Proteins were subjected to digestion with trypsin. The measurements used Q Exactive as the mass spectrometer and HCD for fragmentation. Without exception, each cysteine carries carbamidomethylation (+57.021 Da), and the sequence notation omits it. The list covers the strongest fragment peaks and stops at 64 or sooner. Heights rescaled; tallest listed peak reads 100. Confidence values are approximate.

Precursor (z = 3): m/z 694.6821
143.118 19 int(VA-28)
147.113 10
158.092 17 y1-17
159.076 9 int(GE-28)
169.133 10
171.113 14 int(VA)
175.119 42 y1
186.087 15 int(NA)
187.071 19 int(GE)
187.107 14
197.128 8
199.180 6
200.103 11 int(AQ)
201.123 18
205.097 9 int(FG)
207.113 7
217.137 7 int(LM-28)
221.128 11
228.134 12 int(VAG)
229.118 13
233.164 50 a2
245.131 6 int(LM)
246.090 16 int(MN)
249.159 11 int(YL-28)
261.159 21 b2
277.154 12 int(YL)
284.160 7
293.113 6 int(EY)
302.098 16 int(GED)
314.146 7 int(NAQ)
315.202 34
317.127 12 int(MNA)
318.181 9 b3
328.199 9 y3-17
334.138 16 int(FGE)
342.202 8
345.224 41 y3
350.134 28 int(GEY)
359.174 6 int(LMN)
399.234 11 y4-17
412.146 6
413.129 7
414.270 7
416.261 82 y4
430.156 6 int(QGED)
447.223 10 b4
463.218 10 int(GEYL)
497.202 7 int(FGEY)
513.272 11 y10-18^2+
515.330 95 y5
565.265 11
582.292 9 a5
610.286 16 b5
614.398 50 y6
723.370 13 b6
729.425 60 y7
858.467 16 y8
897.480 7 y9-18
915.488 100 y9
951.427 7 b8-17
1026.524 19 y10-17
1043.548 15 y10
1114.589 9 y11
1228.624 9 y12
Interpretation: LFGEYLMNAQGEDVVAGIR (99%)
Mods: none; Intensity explained: 85%; Backbone bonds with an ion: 16 of 18; Stretches of unproven order: L1-F2, G17-I18